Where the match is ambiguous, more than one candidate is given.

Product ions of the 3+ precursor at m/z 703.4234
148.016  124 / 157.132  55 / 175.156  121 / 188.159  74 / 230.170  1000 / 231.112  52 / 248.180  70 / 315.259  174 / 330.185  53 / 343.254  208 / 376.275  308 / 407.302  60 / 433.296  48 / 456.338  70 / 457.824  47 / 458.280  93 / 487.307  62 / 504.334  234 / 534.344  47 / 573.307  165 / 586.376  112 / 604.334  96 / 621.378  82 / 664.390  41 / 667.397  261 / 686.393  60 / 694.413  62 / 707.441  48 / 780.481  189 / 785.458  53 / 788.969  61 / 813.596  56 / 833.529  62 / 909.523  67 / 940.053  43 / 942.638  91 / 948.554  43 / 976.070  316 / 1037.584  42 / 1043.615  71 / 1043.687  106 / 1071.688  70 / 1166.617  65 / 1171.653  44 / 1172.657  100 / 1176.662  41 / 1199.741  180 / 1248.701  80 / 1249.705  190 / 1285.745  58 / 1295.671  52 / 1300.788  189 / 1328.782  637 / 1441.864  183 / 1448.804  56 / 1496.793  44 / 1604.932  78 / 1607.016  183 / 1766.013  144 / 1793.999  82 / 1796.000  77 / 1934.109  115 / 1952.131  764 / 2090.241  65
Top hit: [TMT6plex]-ILK[TMT6plex]EEQELYQK[TMT6plex] (confidence 0.99)
Chemical formula: C88[13C]12H165N18[15N]3O27; Precursor mass error: -0.6 ppm; Explained intensity: 53%; Cleavages seen: 10 of 10; Protein: Unconventional myosin-VI (Myo6, Q64331); Protein positions: 488-498; Protein's organism: Mus musculus; Neutral mass: 2107.248 Da; Residues whose order the peaks leave open: none
What each peak is: 376.275 y1, 504.334 y2, 667.397 y3, 780.481 y4, 909.523 y5, 1037.584 y6, 1166.617 y7, 1295.671 y8, 1766.013 y10, 343.254 b1, 456.338 b2, 813.596 b3, 407.302 b3^2, 942.638 b4, 1071.688 b5, 1199.741 b6, 1328.782 b7, 1441.864 b8, 1604.932 b9, 487.307 y2-NH3, 315.259 a1, 1043.687 a5, 1300.788 a7, 230.170 intact tag

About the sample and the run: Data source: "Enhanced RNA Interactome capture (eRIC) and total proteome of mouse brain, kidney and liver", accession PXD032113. Species: Mus musculus. Experimental condition: strain: C57BL/6J; genotype: wild type. Enzyme: trypsin. Note that the instrument was Orbitrap Fusion Lumos.